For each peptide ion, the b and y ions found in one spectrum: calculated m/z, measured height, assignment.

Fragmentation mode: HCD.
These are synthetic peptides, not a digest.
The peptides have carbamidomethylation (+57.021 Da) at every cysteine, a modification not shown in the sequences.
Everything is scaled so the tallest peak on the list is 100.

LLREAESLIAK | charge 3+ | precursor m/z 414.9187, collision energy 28
	147.113 ... 37% y1+
	166.121 ... 2% y3++
	192.142 ... 1% b3++
	218.150 ... 75% y2+
	222.663 ... 4% y4++
	227.175 ... 8% b2+
	256.663 ... 3% b4++
	266.179 ... 3% y5++
	292.182 ... 4% b5++
	331.234 ... 50% y3+
	356.703 ... 6% b6++
	383.277 ... 4% b3+
	400.219 ... 6% b7++
	444.318 ... 16% y4+
	456.761 ... 1% b8++
	508.790 ... 43% y9++
	512.319 ... 6% b4+
	531.350 ... 36% y5+
	565.332 ... 100% y10++
	583.356 ... 22% b5+
	660.393 ... 7% y6+
	712.399 ... 14% b6+
	731.430 ... 1% y7+
	799.431 ... 25% b7+
	912.515 ... 13% b8+

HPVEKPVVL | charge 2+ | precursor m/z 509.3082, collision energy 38
	132.102 ... 17% y1+
	231.170 ... 47% y2+
	235.119 ... 100% b2+
	334.187 ... 13% b3+
	344.692 ... 30% b6++
	394.227 ... 28% b7++
	427.292 ... 32% y4+
	440.779 ... 6% y8++
	443.761 ... 8% b8++
	463.230 ... 21% b4+
	555.386 ... 12% y5+
	591.325 ... 25% b5+
	684.429 ... 8% y6+
	688.378 ... 6% b6+
	787.446 ... 11% b7+
	880.550 ... 10% y8+
	886.515 ... 1% b8+

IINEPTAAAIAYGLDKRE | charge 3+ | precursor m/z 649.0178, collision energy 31
	148.060 ... 17% y1+
	227.175 ... 25% b2+
	304.162 ... 2% y2+
	341.218 ... 14% b3+
	432.257 ... 22% y3+
	440.730 ... 1% y7++
	470.261 ... 5% b4+
	532.790 ... 1% y9++
	547.283 ... 4% y4+
	568.309 ... 3% y10++
	603.828 ... 5% y11++
	689.870 ... 6% y13++
	717.389 ... 15% y6+
	738.396 ... 100% y14++
	739.398 ... 18% b7+
	802.918 ... 10% y15++
	810.436 ... 1% b8+
	859.939 ... 46% y16++
	880.452 ... 14% y7+
	881.473 ... 8% b9+
	899.497 ... 2% b17++
	916.481 ... 9% y17++
	951.489 ... 25% y8+
	1064.573 ... 14% y9+
	1065.594 ... 6% b11+
	1135.611 ... 11% y10+
	1206.648 ... 8% y11+
	1277.685 ... 4% y12+
	1378.733 ... 2% y13+
	1475.785 ... 5% y14+

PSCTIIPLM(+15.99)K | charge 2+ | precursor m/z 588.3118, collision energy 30
	147.113 ... 7% y1+
	185.092 ... 21% b2+
	294.148 ... 19% y2+
	345.123 ... 13% b3+
	407.232 ... 4% y3+
	446.170 ... 16% b4+
	496.269 ... 4% y8++
	504.285 ... 100% y4+
	559.254 ... 25% b5+
	617.369 ... 30% y5+
	672.339 ... 24% b6+
	730.453 ... 13% y6+
	769.391 ... 3% b7+
	831.501 ... 18% y7+
	882.475 ... 5% b8+
	991.531 ... 15% y8+
	1029.511 ... 1% b9+
	1078.563 ... 21% y9+